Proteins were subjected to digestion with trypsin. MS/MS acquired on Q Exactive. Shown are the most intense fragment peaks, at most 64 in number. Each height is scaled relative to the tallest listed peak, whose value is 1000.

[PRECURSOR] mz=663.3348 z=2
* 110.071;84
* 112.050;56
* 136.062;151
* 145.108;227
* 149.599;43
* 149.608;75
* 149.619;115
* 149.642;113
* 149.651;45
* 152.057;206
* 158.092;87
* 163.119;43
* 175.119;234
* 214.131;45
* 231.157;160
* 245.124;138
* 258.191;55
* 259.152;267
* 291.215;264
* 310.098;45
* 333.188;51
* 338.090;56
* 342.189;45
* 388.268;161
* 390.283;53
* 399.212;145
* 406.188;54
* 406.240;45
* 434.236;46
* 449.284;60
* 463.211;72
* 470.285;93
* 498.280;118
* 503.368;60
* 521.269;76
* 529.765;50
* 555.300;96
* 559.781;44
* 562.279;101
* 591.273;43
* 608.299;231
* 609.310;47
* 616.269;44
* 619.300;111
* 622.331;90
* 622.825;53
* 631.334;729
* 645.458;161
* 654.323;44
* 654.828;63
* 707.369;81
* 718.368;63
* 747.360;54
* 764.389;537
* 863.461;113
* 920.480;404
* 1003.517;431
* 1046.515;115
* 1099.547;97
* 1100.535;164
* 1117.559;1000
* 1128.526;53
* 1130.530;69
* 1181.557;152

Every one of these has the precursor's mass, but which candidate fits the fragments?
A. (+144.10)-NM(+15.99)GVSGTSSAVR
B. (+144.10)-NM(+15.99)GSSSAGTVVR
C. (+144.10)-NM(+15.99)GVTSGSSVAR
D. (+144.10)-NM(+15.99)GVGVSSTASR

Candidate D. In terms of matched b and y ions, the counts are 8 for A, 6 for B, 8 for C and 15 for D.

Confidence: very strong
Peak annotations:
  145.108 cleaved tag
  158.092 y1-NH3
  175.119 y1
  231.157 a1
  245.124 y2-NH3
  259.152 b1
  333.188 y3
  342.189 b2-CH4SO
  399.212 b3-CH4SO
  406.188 b2
  434.236 y4
  463.211 b3
  498.280 b4-CH4SO
  521.269 y5
  555.300 b5-CH4SO
  562.279 b4
  591.273 y6-NH3
  608.299 y6
  619.300 b5
  631.334 precursor-CH4SO++
  654.323 precursor-H2O++
  654.828 precursor-H2O++ isotope
  707.369 y7
  718.368 b6
  747.360 y8-NH3
  764.389 y8
  863.461 y9
  920.480 y10
  1003.517 y11-CH4SO
  1046.515 b10-H2O